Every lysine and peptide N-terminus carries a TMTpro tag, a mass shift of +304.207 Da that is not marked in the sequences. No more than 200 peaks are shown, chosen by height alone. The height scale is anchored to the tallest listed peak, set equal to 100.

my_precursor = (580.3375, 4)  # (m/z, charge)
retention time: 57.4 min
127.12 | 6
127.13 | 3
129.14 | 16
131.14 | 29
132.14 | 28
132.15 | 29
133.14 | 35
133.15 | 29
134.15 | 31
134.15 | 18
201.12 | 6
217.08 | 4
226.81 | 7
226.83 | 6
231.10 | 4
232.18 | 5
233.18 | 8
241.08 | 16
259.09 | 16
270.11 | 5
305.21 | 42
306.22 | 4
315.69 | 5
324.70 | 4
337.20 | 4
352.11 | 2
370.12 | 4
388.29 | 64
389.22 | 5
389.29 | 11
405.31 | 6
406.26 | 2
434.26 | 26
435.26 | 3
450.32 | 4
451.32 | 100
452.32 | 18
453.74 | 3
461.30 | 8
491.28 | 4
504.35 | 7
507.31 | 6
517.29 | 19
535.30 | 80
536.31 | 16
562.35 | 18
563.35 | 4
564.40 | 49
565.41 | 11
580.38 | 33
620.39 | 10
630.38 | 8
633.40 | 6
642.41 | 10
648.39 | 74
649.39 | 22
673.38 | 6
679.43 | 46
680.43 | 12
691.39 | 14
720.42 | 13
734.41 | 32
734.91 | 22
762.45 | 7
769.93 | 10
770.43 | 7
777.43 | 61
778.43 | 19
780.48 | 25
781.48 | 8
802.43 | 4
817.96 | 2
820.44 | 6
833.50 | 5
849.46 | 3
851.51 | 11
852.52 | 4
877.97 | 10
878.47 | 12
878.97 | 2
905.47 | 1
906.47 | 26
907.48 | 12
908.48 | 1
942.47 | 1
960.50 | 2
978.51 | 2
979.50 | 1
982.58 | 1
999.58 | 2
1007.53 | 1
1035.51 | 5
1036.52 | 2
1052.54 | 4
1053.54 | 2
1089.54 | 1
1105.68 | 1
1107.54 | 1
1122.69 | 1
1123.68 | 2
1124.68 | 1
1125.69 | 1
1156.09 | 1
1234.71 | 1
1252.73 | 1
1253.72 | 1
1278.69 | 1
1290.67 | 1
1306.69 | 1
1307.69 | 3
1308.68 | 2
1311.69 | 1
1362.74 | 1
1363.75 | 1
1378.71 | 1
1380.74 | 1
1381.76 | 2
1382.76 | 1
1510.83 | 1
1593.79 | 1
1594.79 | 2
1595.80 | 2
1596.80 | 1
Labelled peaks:
127.12 → reporter
127.13 → reporter
129.14 → reporter
131.14 → reporter
132.14 → reporter
132.15 → reporter
133.14 → reporter
133.15 → reporter
134.15 → reporter
134.15 → reporter
217.08 → internal-TD
231.10 → internal-EE-CO
241.08 → internal-EE-H2O
259.09 → internal-EE
305.21 → cleaved tag
306.22 → cleaved tag isotope
406.26 → a1
434.26 → b1
435.26 → b1 isotope
451.32 → y1
452.32 → y1 isotope
504.35 → internal-KA
507.31 → a2
517.29 → b2-H2O
535.30 → b2
536.31 → b2 isotope
562.35 → internal-EK
563.35 → internal-EK isotope
564.40 → y2
565.41 → y2 isotope
620.39 → a3
630.38 → b3-H2O
642.41 → y6++
648.39 → b3
649.39 → b3 isotope
673.38 → internal-EEK-H2O
679.43 → y3
680.43 → y3 isotope
691.39 → internal-EEK
720.42 → internal-KATD
734.41 → b7++
734.91 → b7++ isotope
762.45 → y8-H2O++
769.93 → b8++
770.43 → b8++ isotope
777.43 → b4
778.43 → b4 isotope
780.48 → y4
781.48 → y4 isotope
820.44 → internal-EEEK
833.50 → y5-H2O
851.51 → y5
852.52 → y5 isotope
877.97 → b10++
878.47 → b10++ isotope
878.97 → b10++ 2nd isotope
906.47 → b5
907.48 → b5 isotope
908.48 → b5 2nd isotope
1035.51 → b6
1036.52 → b6 isotope
Candidate: ETLEEEKATDIK, probability 99%
Modifications: only the fixed ones
Calculated monoisotopic mass: 2317.3198 Da
Error: +0.5 ppm
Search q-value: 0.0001
Precursor neutral mass: 2317.321 Da
Residues whose order the peaks leave open: none

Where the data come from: The peptides come from proteins digested with trypsin. Mass spectrometer: Orbitrap Fusion Lumos.